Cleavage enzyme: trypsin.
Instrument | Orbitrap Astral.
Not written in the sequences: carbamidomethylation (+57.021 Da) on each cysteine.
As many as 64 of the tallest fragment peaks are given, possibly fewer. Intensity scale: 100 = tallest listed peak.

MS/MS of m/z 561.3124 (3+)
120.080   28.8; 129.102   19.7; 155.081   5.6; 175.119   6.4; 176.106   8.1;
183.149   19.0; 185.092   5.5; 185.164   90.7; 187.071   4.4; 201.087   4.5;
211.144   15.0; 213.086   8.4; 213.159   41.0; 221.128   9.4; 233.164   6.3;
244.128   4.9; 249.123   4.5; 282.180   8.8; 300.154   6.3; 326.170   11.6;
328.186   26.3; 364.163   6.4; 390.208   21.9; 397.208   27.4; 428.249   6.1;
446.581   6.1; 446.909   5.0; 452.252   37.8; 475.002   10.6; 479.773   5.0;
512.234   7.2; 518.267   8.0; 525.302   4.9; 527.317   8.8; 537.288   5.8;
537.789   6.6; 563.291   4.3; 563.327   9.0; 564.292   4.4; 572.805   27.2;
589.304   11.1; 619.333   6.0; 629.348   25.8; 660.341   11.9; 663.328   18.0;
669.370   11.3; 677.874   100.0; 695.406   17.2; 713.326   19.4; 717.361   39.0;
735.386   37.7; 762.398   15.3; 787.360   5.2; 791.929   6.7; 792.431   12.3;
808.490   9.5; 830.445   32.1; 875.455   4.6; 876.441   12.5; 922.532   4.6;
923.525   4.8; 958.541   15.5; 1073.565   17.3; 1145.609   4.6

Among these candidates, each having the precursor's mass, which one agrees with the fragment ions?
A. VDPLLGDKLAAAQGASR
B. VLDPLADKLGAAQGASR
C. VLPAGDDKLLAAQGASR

Answer: B

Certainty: 0.99
Explained peaks: 677.874 y(14)++; 185.164 a(2); 213.159 b(2); 717.361 y(8); 452.252 y(14)+++; 735.386 y(15)++; 830.445 y(9); 397.208 internal DPLA; 572.805 y(12)++; 328.186 b(3); 629.348 y(13)++; 390.208 y(4); 183.149 internal PL-CO; 1073.565 y(11); 958.541 y(10); 211.144 internal PL; 792.431 y(16)++ 13C; 660.341 y(7); 326.170 internal LDP; 589.304 y(6); 282.180 internal PLA; 213.086 internal DP; 518.267 y(5); 791.929 y(16)++; 537.789 y(11)++ 13C; 175.119 y(1); 300.154 internal LAD; 428.249 internal LADK; 537.288 y(11)++; 185.092 internal DP-CO; 479.773 y(10)++; 244.128 internal DK; 525.302 internal PLADK; 187.071 internal AD; 564.292 y(12)-NH3++